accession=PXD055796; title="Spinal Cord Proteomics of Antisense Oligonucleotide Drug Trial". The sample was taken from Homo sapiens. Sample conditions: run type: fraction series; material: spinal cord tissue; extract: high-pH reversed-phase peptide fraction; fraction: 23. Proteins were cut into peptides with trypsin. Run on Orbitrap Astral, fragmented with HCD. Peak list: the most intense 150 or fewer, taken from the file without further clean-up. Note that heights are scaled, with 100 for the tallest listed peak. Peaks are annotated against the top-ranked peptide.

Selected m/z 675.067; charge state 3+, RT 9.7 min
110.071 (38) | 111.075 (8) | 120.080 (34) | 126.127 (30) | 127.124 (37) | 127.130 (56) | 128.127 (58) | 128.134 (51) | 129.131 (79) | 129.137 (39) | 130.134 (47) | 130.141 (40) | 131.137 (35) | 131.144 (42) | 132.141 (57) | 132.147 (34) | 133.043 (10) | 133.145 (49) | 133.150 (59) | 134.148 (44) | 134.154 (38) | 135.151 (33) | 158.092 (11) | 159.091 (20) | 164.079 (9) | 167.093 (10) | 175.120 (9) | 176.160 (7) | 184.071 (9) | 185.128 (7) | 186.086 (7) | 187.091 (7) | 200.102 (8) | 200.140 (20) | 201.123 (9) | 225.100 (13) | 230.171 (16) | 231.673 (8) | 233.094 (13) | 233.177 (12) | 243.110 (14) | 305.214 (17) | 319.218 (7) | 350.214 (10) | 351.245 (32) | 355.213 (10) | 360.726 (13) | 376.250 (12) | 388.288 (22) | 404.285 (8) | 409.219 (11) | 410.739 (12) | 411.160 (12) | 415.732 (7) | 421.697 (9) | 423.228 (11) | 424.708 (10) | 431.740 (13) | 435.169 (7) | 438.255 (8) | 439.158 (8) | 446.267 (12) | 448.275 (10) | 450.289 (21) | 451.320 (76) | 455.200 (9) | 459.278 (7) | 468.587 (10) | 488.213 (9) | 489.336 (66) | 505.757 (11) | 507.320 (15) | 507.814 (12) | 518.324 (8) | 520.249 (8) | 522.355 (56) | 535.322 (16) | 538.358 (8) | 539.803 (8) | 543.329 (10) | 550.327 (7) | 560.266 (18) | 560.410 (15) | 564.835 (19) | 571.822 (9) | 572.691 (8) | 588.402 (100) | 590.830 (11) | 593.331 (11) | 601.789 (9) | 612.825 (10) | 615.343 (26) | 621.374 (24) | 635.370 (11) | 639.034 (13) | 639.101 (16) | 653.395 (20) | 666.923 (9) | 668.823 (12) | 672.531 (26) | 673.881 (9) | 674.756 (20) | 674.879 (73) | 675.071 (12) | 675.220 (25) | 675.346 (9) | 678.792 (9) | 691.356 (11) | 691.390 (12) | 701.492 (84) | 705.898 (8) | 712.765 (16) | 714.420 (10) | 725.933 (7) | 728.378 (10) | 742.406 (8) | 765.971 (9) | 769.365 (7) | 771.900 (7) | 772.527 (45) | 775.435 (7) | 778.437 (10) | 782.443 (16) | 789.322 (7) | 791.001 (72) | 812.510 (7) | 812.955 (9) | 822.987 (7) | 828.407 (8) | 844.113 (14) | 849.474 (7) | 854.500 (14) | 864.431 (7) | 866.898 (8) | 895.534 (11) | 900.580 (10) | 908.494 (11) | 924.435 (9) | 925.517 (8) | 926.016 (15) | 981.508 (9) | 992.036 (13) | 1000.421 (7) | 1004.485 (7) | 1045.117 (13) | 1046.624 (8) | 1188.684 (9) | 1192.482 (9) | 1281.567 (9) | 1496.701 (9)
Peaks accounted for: {"126.127": "tag reporter", "127.124": "tag reporter", "127.130": "tag reporter", "128.127": "tag reporter", "128.134": "tag reporter", "129.131": "tag reporter", "129.137": "tag reporter", "130.134": "tag reporter", "130.141": "tag reporter", "131.137": "tag reporter", "131.144": "tag reporter", "132.141": "tag reporter", "132.147": "tag reporter", "133.145": "tag reporter", "133.150": "tag reporter", "134.148": "tag reporter", "134.154": "tag reporter", "135.151": "tag reporter", "305.214": "intact tag", "376.250": "b1", "451.320": "y1", "489.336": "b2", "522.355": "y2", "560.410": "a3", "588.402": "b3", "653.395": "y3", "675.071": "p+++", "701.492": "b4", "772.527": "b5", "782.443": "y4", "895.534": "y5", "900.580": "b6"}
Proposed peptides:
- [+304.2071]-ALVIAQNNIEMAK[+304.2071], firm, 99%
Modified residues: a TMTpro tag on the N-terminus and a TMTpro tag on K13
Formula: C77[13C]14H157N19[15N]4O25S
Calculated mass: 2022.1793 Da
Bonds covered: 11 of 12
Observed mass: 2022.179 Da
Order taken from the database: none